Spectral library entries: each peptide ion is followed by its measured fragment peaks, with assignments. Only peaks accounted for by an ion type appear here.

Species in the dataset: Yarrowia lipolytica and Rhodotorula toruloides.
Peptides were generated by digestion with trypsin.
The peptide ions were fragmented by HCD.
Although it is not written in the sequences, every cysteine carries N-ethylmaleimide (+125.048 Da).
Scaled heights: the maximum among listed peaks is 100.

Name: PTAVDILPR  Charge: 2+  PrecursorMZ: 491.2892
171.112 | 34% [a2],
175.117 | 6% [y1],
181.096 | 15% [b2-H2O],
199.107 | 28% [b2],
211.142 | 4% [int LP],
252.133 | 19% [b3-H2O],
255.144 | 5% [y2-NH3],
270.144 | 20% [b3],
272.171 | 12% [y2],
341.218 | 11% [a4],
369.212 | 10% [b4],
385.255 | 10% [y3],
482.282 | 6% [precursor-H2O++],
484.241 | 9% [b5],
498.340 | 29% [y4],
613.365 | 52% [y5],
712.435 | 42% [y6],
783.471 | 100% [y7],
866.506 | 6% [y8-H2O],
884.519 | 75% [y8]
Confidence: confident

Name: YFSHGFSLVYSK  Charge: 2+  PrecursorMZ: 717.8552
110.070 | 10% [imm. H],
120.080 | 11% [imm. F],
129.101 | 11% [y1-H2O],
130.086 | 8% [y1-NH3],
136.075 | 37% [imm. Y],
147.113 | 17% [y1],
216.134 | 11% [y2-H2O],
234.143 | 39% [y2],
283.143 | 39% [a2],
311.136 | 21% [b2],
397.207 | 40% [y3],
496.275 | 11% [y4],
519.274 | 45% [y9++],
562.790 | 100% [y10++],
636.325 | 28% [y11++],
696.391 | 12% [y6],
708.852 | 36% [precursor-H2O++],
900.479 | 89% [y8],
921.429 | 16% [b8-H2O],
939.441 | 20% [b8],
1037.548 | 27% [y9],
1038.504 | 50% [b9],
1124.572 | 50% [y10],
1201.562 | 23% [b10]
Confidence: confident

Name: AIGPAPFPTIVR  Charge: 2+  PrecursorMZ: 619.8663
120.080 | 2% [imm. F],
127.086 | 6% [int GP-CO],
141.101 | 2% [int PA-CO],
155.081 | 11% [int GP],
157.133 | 16% [a2],
169.096 | 5% [int PA],
175.118 | 3% [y1],
185.127 | 6% [b2],
217.133 | 5% [int PF-CO],
226.118 | 17% [int GPA],
242.149 | 5% [b3],
245.127 | 8% [int PF],
274.186 | 1% [y2],
311.207 | 1% [a4],
323.170 | 1% [int GPAP],
339.201 | 2% [b4],
382.244 | 8% [a5],
392.229 | 1% [b5-H2O],
410.239 | 8% [b5],
415.249 | 52% [y7++],
450.768 | 5% [y8++],
499.294 | 15% [y9++],
518.800 | 2% [y10-H2O++],
527.805 | 29% [y10++],
584.347 | 3% [y11++],
585.371 | 28% [y5],
610.859 | 8% [precursor-H2O++],
654.359 | 2% [b7],
732.439 | 8% [y6],
829.492 | 100% [y7],
900.529 | 15% [y8],
997.580 | 12% [y9],
1054.603 | 36% [y10]
Confidence: confident

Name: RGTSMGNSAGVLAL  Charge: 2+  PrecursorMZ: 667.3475
132.101 | 6% [y1],
185.127 | 20% [y2-H2O],
203.138 | 16% [y2],
431.694 | 6% [b9++],
460.205 | 27% [b10++],
509.740 | 27% [b11++],
557.775 | 6% [b12-NH3++],
566.288 | 8% [b12++],
658.833 | 6% [precursor-NH3++],
704.324 | 6% [b7],
791.353 | 6% [b8],
862.379 | 8% [b9],
919.404 | 70% [b10],
990.476 | 26% [a11],
1018.472 | 100% [b11],
1103.547 | 6% [y12-NH3],
1131.554 | 25% [b12],
1202.599 | 5% [b13]
Confidence: confident

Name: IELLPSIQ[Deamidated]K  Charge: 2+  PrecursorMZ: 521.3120
129.102 | 5% [y1-H2O],
147.113 | 2% [y1],
185.092 | 2% [int PS],
199.180 | 5% [int LL-CO],
215.139 | 49% [a2],
227.176 | 3% [int LL],
243.134 | 68% [b2],
276.156 | 3% [y2],
280.165 | 3% [int LPS-H2O],
287.167 | 3% [y5++],
298.176 | 1% [int LPS],
338.207 | 1% [b3-H2O],
356.218 | 23% [b3],
389.241 | 2% [y3],
427.219 | 5% [int PSIQ[Deamidated]],
441.306 | 3% [a4],
469.299 | 2% [b4],
476.277 | 3% [y4],
555.315 | 2% [y5-H2O],
573.324 | 74% [y5],
653.384 | 2% [b6],
686.409 | 30% [y6],
799.491 | 100% [y7],
910.518 | 5% [y8-H2O],
928.535 | 34% [y8]
Confidence: confident